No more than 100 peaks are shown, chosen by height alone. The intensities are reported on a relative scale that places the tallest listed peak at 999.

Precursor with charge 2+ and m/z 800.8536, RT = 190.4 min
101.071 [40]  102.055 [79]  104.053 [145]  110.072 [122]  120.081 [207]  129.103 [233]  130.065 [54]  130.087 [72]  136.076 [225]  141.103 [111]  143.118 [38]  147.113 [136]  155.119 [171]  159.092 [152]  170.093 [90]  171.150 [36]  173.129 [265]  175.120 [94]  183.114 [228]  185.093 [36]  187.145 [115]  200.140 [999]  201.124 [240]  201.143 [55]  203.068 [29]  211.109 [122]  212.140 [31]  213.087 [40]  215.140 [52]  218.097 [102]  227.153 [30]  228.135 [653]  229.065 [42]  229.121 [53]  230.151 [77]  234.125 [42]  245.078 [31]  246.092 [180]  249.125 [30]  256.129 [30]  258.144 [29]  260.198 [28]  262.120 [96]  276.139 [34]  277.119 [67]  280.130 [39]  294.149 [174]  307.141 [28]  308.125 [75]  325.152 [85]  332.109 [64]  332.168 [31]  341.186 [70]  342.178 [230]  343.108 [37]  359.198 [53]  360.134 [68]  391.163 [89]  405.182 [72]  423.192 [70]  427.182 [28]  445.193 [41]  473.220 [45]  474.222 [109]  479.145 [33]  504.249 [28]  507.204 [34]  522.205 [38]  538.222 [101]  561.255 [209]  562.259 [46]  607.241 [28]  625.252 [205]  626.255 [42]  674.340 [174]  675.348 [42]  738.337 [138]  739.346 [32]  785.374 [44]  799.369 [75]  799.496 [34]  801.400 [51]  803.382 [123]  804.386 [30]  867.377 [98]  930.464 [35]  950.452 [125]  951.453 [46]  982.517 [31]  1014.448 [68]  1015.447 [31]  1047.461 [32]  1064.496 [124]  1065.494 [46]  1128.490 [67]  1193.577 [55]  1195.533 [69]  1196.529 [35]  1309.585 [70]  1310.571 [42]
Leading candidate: NLNMNFELSDEM[Oxidation]K
Confidence: 99%
Formula: C66H105N17O25S2
Calculated mass: 1599.6909 Da
Error: +1.1 ppm
Backbone bonds with an ion: 11 of 12
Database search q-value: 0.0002
Neutral mass: 1599.693 Da
Order not fixed by the main ion series: N1-L2
Peak identities: 200.140 a2, 228.135 b2, 173.129 LS-28 internal, 201.124 LS internal, 129.103 y1-18, 342.178 b3, 183.114 LS-18 internal, 561.255 y5-64, 120.081 imm. F, 625.252 y5, 246.092 NM internal, 674.340 y6-64, 294.149 y2, 104.053 imm. M, 738.337 y6, 147.113 y1, 950.452 y8-64, 1064.496 y9-64, 803.382 y7-64, 211.109 b2-17, 474.222 y4-64, 218.097 NM-28 internal, 538.222 y4, 867.377 y7, 262.120 NF internal, 391.163 NFE internal, 325.152 b3-17, 102.055 imm. E, 230.151 y2-64, 405.182 y3-18, 130.087 y1-17, 423.192 y3, 1309.585 y11-64, 1195.533 y10-64, 360.134 NMN internal, 1014.448 y8, 1128.490 y9, 277.119 y2-17, 332.109 SDE internal, 201.143 a2 isotope, 951.453 y8-64 isotope, 562.259 y5-64 isotope, 1065.494 y9-64 isotope, 473.220 b4, 234.125 NF-28 internal, 626.255 y5 isotope, 675.348 y6-64 isotope, 445.193 ELSD internal, 522.205 MNFE internal, 1196.529 y10-64 isotope, 507.204 NMNF internal, 276.139 y2-18, 479.145 SDEM[Oxidation] internal, 739.346 y6 isotope, 245.078 DE internal, 1015.447 y8 isotope, 804.386 y7-64 isotope, 203.068 SD internal, 607.241 y5-18, 504.249 NFEL internal

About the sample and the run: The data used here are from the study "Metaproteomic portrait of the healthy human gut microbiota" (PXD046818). The sample: organism: human gut metagenome; material: feces; clinical group: healthy. Enzymatic digestion was performed using trypsin. Peptides were fragmented with HCD and the spectra were recorded on orbitrap.